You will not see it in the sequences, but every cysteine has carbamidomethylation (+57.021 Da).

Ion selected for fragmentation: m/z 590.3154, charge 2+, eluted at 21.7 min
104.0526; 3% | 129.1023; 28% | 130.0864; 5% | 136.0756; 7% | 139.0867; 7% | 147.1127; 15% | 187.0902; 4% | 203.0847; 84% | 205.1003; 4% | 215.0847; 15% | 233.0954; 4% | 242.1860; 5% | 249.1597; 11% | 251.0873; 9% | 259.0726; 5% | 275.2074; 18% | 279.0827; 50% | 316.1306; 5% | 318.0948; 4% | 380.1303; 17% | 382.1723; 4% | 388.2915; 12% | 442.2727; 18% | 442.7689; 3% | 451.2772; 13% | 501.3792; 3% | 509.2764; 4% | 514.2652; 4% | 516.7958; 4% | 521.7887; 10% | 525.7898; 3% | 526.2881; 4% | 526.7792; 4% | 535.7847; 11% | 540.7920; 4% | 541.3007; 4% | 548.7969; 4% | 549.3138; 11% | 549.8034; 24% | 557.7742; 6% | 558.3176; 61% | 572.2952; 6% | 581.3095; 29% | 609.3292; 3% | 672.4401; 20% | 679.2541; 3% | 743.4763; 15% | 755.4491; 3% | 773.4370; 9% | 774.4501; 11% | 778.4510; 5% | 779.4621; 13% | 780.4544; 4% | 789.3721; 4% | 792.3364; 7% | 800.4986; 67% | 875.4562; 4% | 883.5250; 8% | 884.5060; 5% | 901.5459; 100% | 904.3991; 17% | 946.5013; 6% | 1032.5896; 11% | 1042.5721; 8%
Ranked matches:
  M[Oxidation]MTGAGNILKK (0.95)
Elemental formula: C49H90N14O15S2; Precursor error: +0.9 ppm; Intensity explained: 63%; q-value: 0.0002; Residues the ladder does not order: G6-N7
Assigned peaks: 104.0526: imm M, 129.1023: y1-H2O, 130.0864: y1-NH3, 147.1127: y1, 205.1003: internal MT-CO, 215.0847: b2-CH4SO, 233.0954: internal MT, 242.1860: internal LK, 251.0873: a2, 275.2074: y2, 279.0827: b2, 316.1306: b3-CH4SO, 380.1303: b3, 388.2915: y3, 442.2727: y9-H2O²⁺, 442.7689: y9-H2O²⁺ 13C, 451.2772: y9²⁺, 501.3792: y4, 516.7958: y10²⁺, 558.3176: p-CH4SO²⁺, 581.3095: p-H2O²⁺, 672.4401: y6, 679.2541: b7, 743.4763: y7, 792.3364: b8, 800.4986: y8, 901.5459: y9, 1032.5896: y10

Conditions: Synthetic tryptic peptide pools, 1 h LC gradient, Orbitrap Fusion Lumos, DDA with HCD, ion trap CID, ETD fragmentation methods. Conditions of this sample: run type: standard; material: synthetic tryptic peptide pool. Fragmentation = HCD. These are synthetic peptides, not a digest.